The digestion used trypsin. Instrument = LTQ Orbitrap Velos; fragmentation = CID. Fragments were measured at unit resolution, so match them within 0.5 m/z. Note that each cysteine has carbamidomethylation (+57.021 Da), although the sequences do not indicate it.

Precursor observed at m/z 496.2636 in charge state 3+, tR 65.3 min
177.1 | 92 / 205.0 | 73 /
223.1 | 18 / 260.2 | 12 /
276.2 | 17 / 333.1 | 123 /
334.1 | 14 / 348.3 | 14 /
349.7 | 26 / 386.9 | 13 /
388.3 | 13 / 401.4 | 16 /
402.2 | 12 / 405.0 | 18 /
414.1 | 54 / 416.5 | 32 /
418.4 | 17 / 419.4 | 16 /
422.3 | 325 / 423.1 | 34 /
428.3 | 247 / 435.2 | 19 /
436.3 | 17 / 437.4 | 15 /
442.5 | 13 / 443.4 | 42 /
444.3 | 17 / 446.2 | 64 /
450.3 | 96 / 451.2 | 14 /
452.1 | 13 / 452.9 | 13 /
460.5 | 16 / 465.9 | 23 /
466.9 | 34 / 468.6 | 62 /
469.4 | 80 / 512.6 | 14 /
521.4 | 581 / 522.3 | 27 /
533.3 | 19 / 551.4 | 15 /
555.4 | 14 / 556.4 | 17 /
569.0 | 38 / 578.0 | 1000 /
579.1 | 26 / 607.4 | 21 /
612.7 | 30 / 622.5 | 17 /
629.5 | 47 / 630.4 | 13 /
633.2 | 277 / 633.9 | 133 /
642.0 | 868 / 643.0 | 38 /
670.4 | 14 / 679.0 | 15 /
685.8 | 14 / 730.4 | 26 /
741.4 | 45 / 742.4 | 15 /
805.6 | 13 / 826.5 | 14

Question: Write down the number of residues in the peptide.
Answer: A total of 13 residues.

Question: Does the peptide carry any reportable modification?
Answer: No reportable modification.

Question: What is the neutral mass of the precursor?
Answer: It is 1485.769 Da, since (m/z − 1.00728) × 3 gives that value.

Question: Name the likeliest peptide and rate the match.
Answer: {"GFQISQQFHPIGK": 0.99}

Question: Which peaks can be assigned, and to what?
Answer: 349.7: y6 2+ | 521.4: y9 2+ | 578.0: y10 2+ | 642.0: y11 2+ | 205.0: b2 | 333.1: b3 | 446.2: b4 | 422.3: y11-H2O 3+ | 177.1: a2 | 428.3: y11 3+ or b4-H2O

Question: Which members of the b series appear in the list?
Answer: b2, b3 and b4.

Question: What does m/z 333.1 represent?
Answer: The ion at m/z 333.1 is b3, corresponding to the first 3 residues (GFQ), charge 1+.

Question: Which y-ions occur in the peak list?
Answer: y6, y9, y10 and y11.